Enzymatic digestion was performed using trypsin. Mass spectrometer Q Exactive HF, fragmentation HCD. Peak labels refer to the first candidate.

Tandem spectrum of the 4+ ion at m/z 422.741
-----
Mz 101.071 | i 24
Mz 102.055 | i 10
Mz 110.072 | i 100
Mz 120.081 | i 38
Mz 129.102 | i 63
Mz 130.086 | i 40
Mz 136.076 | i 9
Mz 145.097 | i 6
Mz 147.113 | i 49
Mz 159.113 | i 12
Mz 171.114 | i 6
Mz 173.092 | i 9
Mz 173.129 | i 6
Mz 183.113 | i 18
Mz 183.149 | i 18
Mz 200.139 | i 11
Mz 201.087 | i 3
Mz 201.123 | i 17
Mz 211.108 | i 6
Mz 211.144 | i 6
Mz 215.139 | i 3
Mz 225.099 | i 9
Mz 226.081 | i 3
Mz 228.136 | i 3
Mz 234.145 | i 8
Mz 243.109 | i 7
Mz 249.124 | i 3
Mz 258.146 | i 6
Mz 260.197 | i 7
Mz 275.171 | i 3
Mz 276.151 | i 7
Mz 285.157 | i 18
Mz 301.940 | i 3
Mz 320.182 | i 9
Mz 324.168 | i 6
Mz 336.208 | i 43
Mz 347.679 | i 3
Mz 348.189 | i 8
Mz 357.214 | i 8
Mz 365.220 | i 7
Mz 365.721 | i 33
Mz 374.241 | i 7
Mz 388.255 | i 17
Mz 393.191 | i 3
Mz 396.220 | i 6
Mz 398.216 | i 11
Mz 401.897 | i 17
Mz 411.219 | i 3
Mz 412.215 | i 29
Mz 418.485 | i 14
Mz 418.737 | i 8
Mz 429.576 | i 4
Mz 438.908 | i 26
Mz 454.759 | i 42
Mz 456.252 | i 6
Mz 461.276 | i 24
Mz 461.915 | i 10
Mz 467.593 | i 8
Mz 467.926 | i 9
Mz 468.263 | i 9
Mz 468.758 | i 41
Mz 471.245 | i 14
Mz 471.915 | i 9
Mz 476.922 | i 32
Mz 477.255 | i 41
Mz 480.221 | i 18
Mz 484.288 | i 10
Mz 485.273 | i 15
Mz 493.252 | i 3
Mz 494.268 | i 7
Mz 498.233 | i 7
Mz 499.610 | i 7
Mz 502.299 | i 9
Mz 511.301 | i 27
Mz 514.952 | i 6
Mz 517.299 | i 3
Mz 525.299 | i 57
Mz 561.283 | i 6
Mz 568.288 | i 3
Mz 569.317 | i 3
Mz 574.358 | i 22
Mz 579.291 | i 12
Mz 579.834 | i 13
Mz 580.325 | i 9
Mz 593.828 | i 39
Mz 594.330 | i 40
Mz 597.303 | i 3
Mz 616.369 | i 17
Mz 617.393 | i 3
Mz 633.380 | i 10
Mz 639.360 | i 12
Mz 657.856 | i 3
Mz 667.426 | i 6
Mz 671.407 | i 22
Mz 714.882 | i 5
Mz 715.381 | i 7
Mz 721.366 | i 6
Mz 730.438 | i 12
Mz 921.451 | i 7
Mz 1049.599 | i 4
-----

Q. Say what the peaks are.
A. y1 = 147.113 | y2 = 260.197 | y3 = 374.241 | y4 = 502.299 | y5 = 639.360 | y5²⁺ = 320.182 | b6²⁺ = 412.215 | b7²⁺ = 468.758 | b8 = 1049.599 | b8²⁺ = 525.299 | b9²⁺ = 593.828 | b9³⁺ = 396.220 | b10²⁺ = 657.856 | b10³⁺ = 438.908 | b11²⁺ = 714.882 | b11³⁺ = 476.922 | y1-H2O = 129.102 | y1-NH3 = 130.086 | y3-NH3 = 357.214 | y4-H2O = 484.288 | y4-NH3 = 485.273 | p-NH3⁴⁺ = 418.485 | internal LHQN = 493.252 | immonium Q = 101.071 | immonium E = 102.055 | immonium H = 110.072 | immonium F = 120.081 | immonium Y = 136.076 | p-NH3⁴⁺ iso1 = 418.737 | b11³⁺ iso1 = 477.255 | b9²⁺ iso1 = 594.330 | b11²⁺ iso1 = 715.381

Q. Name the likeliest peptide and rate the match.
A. RYREFAILHQNLK
Reliability: almost certain
Alternative assignments: none close

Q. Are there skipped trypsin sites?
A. 2; cleavage was missed after R1 and R3.

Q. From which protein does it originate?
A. Sorting nexin-27 (Snx27, Q3UHD6), residues 194 to 206.